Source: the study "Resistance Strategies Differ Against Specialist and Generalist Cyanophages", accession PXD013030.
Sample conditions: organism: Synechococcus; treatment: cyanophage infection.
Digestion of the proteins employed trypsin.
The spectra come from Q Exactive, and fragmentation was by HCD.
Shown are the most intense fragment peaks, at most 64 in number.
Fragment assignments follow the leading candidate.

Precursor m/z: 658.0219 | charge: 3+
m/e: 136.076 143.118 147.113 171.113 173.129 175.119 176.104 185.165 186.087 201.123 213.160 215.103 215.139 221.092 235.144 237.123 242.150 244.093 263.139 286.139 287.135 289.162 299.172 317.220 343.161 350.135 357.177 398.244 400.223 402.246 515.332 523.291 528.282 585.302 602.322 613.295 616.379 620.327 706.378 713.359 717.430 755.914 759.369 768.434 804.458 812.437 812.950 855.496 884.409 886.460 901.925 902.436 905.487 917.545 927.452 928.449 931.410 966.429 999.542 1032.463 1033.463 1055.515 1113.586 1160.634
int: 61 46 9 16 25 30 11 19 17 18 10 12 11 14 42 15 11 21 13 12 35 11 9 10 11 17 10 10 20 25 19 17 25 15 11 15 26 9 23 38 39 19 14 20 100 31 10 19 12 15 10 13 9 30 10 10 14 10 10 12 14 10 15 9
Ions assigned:
175.12 y1
289.16 y2
402.25 y3
515.33 y4
616.38 y5
717.43 y6
804.46 y7
917.55 y8
1160.63 y10
287.14 b2
400.22 b3
528.28 b4
585.30 b5
713.36 b6
812.44 b7
927.45 b8
1055.52 b9
299.17 int LQG
343.16 int QVD
357.18 int DQL
928.45 b8 M+1
First choice: [+57.0215]-TQLQGQVDQLSTTIINR
Confidence: 0.70
Lower-ranked matches: none
Precursor neutral mass: 1971.044 Da